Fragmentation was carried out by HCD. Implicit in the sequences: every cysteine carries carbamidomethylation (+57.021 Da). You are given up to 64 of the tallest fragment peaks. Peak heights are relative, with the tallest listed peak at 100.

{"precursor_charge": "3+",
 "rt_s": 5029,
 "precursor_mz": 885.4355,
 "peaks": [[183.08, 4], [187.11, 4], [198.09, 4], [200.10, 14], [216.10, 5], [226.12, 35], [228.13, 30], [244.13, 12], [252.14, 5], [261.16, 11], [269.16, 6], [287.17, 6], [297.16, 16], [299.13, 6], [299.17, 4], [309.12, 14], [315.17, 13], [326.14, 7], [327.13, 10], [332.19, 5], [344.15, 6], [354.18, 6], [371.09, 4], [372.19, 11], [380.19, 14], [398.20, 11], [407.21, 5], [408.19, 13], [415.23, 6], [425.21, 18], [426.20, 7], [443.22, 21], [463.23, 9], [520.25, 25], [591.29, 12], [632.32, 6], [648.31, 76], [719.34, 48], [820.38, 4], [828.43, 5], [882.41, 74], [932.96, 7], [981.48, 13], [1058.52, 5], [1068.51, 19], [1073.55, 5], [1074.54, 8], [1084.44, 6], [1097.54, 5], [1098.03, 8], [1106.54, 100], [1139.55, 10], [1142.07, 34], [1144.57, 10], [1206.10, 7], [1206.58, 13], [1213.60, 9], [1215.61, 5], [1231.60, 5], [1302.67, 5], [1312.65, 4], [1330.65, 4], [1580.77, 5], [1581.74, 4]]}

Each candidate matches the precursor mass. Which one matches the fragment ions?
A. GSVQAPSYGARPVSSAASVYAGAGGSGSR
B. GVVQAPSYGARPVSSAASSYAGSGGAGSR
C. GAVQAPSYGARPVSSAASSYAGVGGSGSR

Best fit: A
Number of matched b and y ions: 18 for A, 4 for B and 4 for C.

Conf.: high
Marked peaks: SV internal 187.11, QA internal 200.10, b3-H2O+ 226.12, VQ internal 228.13, b3+ 244.13, QAP internal 297.16, VQA internal 299.17, SVQ internal 315.17, b4-H2O+ 354.18, b4+ 372.19, b5-H2O+ 425.21, b5-NH3+ 426.20, b5+ 443.22, y5+ 463.23, y6+ 520.25, y7+ 591.29, PSYGAR internal 632.32, y8+ 648.31, y9+ 719.34, y10+ 882.41, y21++ 932.96, y11+ 981.48, y12+ 1068.51, b11+ 1074.54, y24-H2O++ 1097.54, y24-NH3++ 1098.03, y24++ 1106.54, y13+ 1139.55, y25++ 1142.07, y26++ 1206.10, b28-H2O++ 1231.60, y18+ 1580.77